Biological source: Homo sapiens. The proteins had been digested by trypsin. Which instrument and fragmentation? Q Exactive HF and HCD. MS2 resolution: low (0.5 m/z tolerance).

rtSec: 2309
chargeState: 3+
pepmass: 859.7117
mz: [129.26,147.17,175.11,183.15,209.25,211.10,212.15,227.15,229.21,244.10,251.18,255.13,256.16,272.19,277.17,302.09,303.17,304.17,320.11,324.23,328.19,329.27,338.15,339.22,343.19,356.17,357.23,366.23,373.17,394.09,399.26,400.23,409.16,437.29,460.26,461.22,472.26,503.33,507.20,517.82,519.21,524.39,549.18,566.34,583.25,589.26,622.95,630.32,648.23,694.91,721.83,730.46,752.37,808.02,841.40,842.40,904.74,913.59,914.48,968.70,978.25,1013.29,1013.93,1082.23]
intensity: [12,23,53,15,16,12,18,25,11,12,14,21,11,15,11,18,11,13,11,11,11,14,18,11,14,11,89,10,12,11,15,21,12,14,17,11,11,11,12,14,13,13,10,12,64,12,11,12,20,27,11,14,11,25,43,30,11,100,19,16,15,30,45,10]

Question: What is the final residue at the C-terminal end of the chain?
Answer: R, that is, arginine.

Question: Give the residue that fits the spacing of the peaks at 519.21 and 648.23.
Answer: Subtraction gives 129.02, which matches the residue mass of glutamate (E) (129.04).

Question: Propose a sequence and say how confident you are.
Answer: WDLHAEPNPEAGPEDRDEGATDR
How sure: 99%
Other candidates: none in contention

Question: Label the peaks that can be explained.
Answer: y1 175.11, y2-H2O 272.19, b2 302.09, y8^2 460.26, y9^2 517.82, y5 519.21, y6 648.23, y13^2 694.91, b6 752.37, y15^2 808.02, y17^2 913.59, y18^2 978.25, y19^2 1013.93, y20^2 1082.23